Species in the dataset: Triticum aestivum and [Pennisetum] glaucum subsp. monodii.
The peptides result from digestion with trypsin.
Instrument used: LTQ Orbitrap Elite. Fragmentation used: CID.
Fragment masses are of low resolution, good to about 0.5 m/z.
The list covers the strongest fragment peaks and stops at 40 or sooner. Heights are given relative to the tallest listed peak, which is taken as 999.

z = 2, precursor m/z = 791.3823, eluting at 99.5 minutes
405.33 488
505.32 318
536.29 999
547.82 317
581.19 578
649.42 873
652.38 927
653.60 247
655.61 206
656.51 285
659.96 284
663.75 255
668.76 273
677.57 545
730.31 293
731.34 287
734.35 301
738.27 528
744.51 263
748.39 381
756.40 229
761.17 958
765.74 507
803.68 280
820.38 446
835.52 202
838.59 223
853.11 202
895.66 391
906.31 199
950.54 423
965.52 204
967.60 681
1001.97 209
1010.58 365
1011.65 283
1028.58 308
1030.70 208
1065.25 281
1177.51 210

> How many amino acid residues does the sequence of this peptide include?
Its length is 13 residues.

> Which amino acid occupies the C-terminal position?
That is arginine (R).

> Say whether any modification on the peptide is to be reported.
Yes. Reportable: oxidation on M7 and carbamylation on K8.

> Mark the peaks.
405.33,y3
536.29,y4
649.42,y5
820.38,y6
967.60,y7
677.57,y11^2+
1177.51,b10
1028.58,b9-H2O

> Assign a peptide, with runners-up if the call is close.
#1 DLTDGLM[Oxidation]K[Carbamyl]IMTER (confidence 90%)

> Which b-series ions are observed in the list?
b10.

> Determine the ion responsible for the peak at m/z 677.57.
m/z 677.57, ion y11^2+, the last 11 residues (TDGLMKIMTER), charge 2+.

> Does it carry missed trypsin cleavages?
The peptide contains none.